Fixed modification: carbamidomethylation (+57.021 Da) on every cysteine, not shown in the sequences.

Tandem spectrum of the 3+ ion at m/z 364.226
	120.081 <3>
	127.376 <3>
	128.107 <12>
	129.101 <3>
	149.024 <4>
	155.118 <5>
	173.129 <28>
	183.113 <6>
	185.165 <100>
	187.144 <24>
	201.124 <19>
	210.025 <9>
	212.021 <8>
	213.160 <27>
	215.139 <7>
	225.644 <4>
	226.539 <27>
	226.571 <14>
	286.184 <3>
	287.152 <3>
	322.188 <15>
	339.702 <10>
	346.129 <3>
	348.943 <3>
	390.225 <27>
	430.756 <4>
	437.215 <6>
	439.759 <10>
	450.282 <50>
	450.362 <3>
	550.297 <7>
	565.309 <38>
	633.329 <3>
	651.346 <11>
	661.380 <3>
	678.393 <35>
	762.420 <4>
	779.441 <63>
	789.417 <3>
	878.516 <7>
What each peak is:
120.08	immonium F
129.10	y1-H2O
173.13	internal-VT-CO
183.11	internal-VT-H2O
185.17	a2
187.14	internal-TL-CO
201.12	internal-VT
213.16	b2
215.14	internal-TL
225.64	y3++
286.18	y2-NH3
339.70	y5++
390.23	y6++
430.76	y7-H2O++
439.76	y7++
450.28	y3
565.31	y4
678.39	y5
762.42	y6-NH3
779.44	y6
878.52	y7
Candidate peptides:
1) VIVTLDFRK [almost certain, 99%]
Molecular formula: C51H87N13O13
Calculated monoisotopic mass: 1089.6546 Da
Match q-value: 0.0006
Order taken from the database: V1-I2, F7-K9

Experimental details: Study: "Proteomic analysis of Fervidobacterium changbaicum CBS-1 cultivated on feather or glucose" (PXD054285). Sample origin: Fervidobacterium changbaicum. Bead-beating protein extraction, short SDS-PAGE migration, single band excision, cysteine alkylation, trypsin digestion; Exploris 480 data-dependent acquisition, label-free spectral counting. The sample: strain: CBS-1; genome: CP026721. Digestion of the proteins employed trypsin. Acquired on Orbitrap Exploris 480.